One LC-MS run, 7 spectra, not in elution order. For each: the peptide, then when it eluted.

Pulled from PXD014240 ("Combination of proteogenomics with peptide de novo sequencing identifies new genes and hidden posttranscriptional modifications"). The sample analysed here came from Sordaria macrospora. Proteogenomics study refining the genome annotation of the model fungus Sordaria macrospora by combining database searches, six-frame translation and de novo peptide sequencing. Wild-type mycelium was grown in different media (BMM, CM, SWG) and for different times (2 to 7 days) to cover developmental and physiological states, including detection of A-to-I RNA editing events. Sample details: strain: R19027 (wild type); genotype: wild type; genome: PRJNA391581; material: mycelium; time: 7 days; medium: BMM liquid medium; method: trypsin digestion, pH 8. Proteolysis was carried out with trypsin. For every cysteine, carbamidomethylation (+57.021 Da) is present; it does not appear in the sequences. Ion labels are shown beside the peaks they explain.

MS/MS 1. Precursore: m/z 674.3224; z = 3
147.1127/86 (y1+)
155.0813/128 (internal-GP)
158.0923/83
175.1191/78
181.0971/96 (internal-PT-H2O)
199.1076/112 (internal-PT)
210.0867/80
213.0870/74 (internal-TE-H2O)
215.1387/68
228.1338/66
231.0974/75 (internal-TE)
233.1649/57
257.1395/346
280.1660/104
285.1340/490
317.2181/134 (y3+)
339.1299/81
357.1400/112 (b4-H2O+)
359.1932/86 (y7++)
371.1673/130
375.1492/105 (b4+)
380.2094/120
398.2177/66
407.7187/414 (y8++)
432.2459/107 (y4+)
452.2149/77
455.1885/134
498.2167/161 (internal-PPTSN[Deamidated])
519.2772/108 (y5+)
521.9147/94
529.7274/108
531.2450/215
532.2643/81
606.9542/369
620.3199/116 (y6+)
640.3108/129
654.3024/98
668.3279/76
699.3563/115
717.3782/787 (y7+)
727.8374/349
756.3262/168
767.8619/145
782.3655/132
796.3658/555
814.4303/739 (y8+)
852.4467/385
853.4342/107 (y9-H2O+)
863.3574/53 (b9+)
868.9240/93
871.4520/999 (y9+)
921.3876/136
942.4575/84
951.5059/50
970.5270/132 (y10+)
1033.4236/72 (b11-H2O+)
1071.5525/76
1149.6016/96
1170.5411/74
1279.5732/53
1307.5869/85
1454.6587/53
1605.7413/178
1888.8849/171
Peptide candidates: {"GSTEIGNM[Oxidation]GSTVGPPTSN[Deamidated]GIK": "confident, 99%"}
tR = 40.5 min

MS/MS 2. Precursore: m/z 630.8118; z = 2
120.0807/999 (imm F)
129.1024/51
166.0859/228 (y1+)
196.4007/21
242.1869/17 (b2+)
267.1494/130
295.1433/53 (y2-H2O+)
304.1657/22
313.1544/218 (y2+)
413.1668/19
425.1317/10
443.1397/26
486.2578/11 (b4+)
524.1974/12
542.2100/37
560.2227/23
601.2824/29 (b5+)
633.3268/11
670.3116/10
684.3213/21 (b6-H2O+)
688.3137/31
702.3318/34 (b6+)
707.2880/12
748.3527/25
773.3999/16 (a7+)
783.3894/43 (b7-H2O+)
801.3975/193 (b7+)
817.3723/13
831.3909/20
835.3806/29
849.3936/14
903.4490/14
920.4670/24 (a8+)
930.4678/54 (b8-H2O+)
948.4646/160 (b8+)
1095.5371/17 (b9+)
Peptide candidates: {"IKEDDTVFFF": "confident, 99%"}
tR = 75.6 min

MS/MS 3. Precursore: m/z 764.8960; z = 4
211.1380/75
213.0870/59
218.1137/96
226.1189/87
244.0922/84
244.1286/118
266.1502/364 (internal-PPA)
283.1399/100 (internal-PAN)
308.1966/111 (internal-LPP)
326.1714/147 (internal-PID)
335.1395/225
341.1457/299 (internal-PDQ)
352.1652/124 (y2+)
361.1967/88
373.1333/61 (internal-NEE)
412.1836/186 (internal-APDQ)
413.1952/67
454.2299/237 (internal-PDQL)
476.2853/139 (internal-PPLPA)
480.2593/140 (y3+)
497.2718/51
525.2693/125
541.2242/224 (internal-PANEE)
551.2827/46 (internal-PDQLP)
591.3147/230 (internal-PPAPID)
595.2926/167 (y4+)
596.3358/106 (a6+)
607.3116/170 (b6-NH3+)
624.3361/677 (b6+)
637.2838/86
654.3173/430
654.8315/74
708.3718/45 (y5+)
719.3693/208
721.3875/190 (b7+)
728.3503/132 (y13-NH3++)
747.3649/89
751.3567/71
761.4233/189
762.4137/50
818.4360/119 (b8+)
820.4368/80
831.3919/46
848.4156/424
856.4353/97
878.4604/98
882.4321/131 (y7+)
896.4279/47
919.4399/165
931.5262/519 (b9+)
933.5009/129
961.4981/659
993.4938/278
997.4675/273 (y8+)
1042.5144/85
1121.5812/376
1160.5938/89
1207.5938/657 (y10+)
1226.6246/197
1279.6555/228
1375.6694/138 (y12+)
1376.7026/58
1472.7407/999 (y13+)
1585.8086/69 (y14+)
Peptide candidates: {"VAPDQLPPLPANEELPPAPIDSSIDKWF": "confident, 99%"}
tR = 107.4 min

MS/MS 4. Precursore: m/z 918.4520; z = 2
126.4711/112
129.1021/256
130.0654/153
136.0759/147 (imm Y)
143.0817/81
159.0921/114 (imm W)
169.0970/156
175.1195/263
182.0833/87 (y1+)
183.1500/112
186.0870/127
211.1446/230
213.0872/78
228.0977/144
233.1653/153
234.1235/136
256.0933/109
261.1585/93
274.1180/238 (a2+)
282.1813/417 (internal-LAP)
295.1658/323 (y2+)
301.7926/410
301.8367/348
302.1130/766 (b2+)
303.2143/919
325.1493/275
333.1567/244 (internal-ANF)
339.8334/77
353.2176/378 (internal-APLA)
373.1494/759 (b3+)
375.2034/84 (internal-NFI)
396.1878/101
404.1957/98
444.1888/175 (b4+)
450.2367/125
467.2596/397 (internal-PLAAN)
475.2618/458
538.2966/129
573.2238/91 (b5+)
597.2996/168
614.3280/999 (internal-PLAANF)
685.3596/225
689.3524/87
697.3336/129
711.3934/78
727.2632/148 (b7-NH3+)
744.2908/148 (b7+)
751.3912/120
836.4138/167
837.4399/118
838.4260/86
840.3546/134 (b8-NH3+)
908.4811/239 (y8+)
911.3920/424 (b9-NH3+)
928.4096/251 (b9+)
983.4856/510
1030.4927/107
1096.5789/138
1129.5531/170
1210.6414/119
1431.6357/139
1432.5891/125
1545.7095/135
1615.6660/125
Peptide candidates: {"DWAAENGLAPLAANFIY": "confident, 99%"}
tR = 123.0 min

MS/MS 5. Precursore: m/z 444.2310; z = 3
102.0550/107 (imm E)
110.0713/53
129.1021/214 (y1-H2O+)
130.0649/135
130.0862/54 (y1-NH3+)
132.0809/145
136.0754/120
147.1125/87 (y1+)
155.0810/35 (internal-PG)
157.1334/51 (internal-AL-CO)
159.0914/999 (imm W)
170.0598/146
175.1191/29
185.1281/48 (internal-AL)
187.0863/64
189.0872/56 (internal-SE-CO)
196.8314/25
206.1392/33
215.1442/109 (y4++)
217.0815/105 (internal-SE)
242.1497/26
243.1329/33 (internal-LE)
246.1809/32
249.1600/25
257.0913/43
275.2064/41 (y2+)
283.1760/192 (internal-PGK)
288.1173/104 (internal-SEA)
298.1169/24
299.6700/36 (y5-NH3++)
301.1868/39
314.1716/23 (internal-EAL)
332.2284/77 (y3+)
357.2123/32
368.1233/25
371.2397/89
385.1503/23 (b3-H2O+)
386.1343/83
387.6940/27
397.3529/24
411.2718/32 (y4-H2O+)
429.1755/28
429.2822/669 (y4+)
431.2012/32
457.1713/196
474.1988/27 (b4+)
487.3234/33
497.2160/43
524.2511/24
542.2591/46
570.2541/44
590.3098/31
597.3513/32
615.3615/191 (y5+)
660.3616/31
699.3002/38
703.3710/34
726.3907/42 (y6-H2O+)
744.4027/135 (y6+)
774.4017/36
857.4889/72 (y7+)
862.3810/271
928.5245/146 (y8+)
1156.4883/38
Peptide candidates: {"WSEALEWPGKK": "confident, 99%"}
tR = 41.6 min

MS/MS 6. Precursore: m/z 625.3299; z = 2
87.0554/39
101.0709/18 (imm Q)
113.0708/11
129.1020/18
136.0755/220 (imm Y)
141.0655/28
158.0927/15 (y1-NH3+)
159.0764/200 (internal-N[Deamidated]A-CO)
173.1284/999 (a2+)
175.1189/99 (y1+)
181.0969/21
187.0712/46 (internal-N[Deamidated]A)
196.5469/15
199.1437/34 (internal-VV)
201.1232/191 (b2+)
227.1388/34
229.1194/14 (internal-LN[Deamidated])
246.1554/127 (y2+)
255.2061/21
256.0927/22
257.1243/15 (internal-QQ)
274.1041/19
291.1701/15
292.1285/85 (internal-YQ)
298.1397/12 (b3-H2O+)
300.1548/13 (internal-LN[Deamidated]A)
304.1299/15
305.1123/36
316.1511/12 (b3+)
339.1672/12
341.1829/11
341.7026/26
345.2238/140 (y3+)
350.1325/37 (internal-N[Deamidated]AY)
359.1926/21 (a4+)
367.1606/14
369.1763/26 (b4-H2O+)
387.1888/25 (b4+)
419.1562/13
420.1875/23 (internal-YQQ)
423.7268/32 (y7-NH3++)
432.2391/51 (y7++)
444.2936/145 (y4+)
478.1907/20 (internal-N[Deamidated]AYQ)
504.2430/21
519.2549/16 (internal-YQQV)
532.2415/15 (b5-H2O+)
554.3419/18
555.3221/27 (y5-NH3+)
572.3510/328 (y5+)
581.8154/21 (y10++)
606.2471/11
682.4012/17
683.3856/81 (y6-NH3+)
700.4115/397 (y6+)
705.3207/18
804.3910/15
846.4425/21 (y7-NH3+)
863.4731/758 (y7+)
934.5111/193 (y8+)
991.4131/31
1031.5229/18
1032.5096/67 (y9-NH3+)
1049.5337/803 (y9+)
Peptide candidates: {"SLN[Deamidated]AYQQVVAR": "confident, 99%"}
tR = 36.5 min

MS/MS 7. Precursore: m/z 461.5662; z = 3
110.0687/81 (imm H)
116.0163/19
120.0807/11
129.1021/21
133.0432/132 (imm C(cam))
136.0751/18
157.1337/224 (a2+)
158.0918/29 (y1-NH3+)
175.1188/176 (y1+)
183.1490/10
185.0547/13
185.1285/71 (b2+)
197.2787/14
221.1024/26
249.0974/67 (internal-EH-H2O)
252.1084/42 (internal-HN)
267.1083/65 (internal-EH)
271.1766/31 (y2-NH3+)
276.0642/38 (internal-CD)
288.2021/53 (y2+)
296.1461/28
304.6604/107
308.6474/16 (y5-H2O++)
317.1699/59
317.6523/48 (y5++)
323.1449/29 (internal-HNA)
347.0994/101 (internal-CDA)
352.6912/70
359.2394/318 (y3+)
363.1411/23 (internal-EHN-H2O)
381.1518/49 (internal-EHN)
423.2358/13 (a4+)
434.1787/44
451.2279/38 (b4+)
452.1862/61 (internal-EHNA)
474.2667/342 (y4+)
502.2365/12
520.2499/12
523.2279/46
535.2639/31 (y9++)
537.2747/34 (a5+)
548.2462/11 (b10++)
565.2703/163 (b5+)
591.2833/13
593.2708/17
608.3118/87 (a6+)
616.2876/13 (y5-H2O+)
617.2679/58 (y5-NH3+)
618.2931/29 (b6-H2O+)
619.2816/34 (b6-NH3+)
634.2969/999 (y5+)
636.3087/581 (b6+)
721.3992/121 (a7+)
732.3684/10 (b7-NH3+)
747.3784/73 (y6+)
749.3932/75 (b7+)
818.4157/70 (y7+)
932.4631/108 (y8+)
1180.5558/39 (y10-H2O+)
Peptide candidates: {"ALEHNAICDALR": "confident, 99%"}
tR = 29.8 min